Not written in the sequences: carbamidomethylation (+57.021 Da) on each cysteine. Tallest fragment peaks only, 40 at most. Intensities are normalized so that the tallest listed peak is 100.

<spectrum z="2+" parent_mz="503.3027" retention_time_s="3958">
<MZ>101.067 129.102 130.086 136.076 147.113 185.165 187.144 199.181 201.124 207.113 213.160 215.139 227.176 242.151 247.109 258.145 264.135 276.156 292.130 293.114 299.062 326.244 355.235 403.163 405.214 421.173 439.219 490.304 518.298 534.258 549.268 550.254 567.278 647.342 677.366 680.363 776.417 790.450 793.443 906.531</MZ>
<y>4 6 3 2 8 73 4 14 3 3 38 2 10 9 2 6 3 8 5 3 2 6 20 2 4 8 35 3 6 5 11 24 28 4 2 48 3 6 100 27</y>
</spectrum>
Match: VLLIQYEK
Confidence: almost certain, 99%
Alternatives: nothing close
Modified residues: none
Chemical formula: C48H80N10O13
Calculated mass: 1004.5906 Da
Mass error: +0.2 ppm
Bond coverage: 7 of 7
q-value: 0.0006
Protein match: Uncharacterized protein (g.10496, A0A1B6FNT3)
Observed mass: 1004.591 Da
Residues whose order the peaks leave open: none
Marked peaks: 793.44 [y6], 185.17 [a2], 680.36 [y5], 213.16 [b2], 439.22 [y3], 567.28 [y4], 906.53 [y7], 550.25 [y4-17], 355.24 [LIQ internal], 199.18 [LL-28 internal], 549.27 [y4-18], 227.18 [LL internal], 242.15 [IQ internal], 421.17 [QYE internal], 147.11 [y1], 276.16 [y2], 518.30 [LIQY internal], 258.15 [y2-18], 129.10 [y1-18], 326.24 [b3], 534.26 [IQYE internal], 292.13 [QY internal], 405.21 [IQY internal], 264.14 [QY-28 internal], 130.09 [y1-17], 776.42 [y6-17], 293.11 [YE internal], 403.16 [QYE-18 internal], 136.08 [imm(Y)]

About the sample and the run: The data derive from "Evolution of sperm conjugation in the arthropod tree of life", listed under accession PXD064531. Sample details: organism: Cuerna striata; material: spermatostyles (pooled from several males); extract: SDS-PAGE gel slice, in-gel tryptic digest; fraction: gel slice 2. enzyme=trypsin. The peptides were measured on Orbitrap Fusion Lumos.